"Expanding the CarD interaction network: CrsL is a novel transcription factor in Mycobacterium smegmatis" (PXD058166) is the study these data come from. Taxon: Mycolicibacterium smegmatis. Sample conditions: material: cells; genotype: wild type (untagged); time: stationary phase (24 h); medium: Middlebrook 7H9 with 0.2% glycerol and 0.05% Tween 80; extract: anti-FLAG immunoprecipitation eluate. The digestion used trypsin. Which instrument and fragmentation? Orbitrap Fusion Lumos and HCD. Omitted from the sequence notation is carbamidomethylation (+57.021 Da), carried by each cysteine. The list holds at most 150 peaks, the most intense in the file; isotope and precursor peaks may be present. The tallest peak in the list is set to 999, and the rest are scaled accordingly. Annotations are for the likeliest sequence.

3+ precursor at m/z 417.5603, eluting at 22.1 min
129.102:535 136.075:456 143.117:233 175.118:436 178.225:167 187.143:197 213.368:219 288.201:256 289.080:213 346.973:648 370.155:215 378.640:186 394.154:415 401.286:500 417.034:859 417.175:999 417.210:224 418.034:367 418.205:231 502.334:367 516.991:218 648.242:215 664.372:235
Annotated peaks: 175.118 = y1, 288.201 = y2, 370.155 = b3, 401.286 = y3, 502.334 = y4
Best match: THMPPNATLIR
Match confidence: 99%
Other possibilities: none
Mods: none
Elemental formula: C54H91N17O15S
Error: -0.8 ppm
Backbone bonds with an ion: 5 of 10
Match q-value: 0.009
Protein: Hydrogenase-2, large subunit (hybC, A0QUM7)
Position in protein: 83-93